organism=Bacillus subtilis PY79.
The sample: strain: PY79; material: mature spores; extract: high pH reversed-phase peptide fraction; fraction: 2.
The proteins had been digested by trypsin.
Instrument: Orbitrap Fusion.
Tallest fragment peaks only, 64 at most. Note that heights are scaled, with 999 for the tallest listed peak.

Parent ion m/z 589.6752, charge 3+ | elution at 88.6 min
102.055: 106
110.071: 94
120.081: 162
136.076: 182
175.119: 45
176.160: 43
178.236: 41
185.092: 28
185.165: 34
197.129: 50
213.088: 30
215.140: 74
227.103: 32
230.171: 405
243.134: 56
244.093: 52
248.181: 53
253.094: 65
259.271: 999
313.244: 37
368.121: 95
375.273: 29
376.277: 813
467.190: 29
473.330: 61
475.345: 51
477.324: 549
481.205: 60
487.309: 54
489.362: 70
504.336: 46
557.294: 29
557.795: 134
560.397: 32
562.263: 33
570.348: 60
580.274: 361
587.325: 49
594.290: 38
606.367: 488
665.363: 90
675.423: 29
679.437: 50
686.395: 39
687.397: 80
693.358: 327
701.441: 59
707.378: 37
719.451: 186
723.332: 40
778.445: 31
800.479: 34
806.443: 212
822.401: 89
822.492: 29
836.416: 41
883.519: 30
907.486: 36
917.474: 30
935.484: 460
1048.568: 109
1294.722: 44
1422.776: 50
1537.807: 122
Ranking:
  LVDHDIIEILETK[TMT6plex] - 0.99
Molecular formula: C77[13C]4H136N17[15N]O25
Monoisotopic mass: 1766.0029 Da
Organism: Bacillus subtilis
Order not fixed by the main ion series: L1-D5
Assigned peaks:
y1: 376.277
y2: 477.324
y3: 606.367
b8: 935.484
intact tag: 230.171
b5: 580.274
b6: 693.358
b7: 806.443
y4: 719.451
b9: 1048.568
imm(E): 102.055
int(DHD): 368.121
imm(H): 110.071
a6: 665.363
int(IE-CO): 215.140
int(DH): 253.094
int(DHDI): 481.205
y4-H2O: 701.441
int(IE): 243.134
a8: 907.486
a2: 185.165
b5-H2O: 562.263
a7: 778.445
b8-H2O: 917.474
int(VDHD): 467.190